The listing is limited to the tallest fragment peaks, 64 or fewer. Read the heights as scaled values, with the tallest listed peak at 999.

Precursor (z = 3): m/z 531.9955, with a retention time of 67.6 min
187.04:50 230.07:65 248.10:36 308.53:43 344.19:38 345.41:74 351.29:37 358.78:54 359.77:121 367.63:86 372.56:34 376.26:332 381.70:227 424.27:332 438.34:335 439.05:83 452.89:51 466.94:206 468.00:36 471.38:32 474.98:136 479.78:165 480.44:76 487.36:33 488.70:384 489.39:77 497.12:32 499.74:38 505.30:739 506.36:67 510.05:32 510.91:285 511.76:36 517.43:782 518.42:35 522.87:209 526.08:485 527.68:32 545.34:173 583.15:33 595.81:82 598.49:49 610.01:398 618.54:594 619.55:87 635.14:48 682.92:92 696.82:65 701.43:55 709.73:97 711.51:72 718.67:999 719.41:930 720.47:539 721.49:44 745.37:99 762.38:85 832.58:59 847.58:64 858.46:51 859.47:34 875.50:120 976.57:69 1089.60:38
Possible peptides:
- (tmt)-RQTFITLEK(tmt) | 99%
Error: -0.6 ppm
Explained intensity: 57%
Backbone bonds with an ion: 5 of 8
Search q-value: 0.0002
From protein: Telomere-associated protein RIF1 (RIF1, Q5UIP0)
Position in protein: 1218-1226
Stretches of unproven order: R1-F4
Peak identities:
187.04 50 none
230.07 65 none
248.10 36 none
308.53 43 none
344.19 38 none
345.41 74 none
351.29 37 none
358.78 54 none
359.77 121 none
367.63 86 none
372.56 34 none
376.26 332 y1
381.70 227 b4^2
424.27 332 none
438.34 335 b5^2
439.05 83 none
452.89 51 none
466.94 206 none
468.00 36 none
471.38 32 none
474.98 136 none
479.78 165 b6-18^2
480.44 76 none
487.36 33 y2-18
488.70 384 b6^2
489.39 77 none
497.12 32 none
499.74 38 none
505.30 739 y2
506.36 67 y2 M+1
510.05 32 none
510.91 285 none
511.76 36 none
517.43 782 none
518.42 35 none
522.87 209 none
526.08 485 p-18^3
527.68 32 none
545.34 173 b7^2
583.15 33 none
595.81 82 y8-18^2
598.49 49 none
610.01 398 b8^2
618.54 594 y3
619.55 87 y3 M+1
635.14 48 none
682.92 92 none
696.82 65 none
701.43 55 y4-18
709.73 97 none
711.51 72 none
718.67 999 none
719.41 930 y4
720.47 539 y4 M+1
721.49 44 none
745.37 99 b4-17
762.38 85 b4
832.58 59 y5
847.58 64 none
858.46 51 b5-17
859.47 34 b5-17 M+1
875.50 120 b5
976.57 69 b6
1089.60 38 b7

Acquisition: Derived from Homo sapiens. The proteins were cleaved with trypsin. The mass spectrometer used was Orbitrap Fusion Lumos, with CID as the fragmentation method. MS2 resolution: low (0.5 m/z tolerance).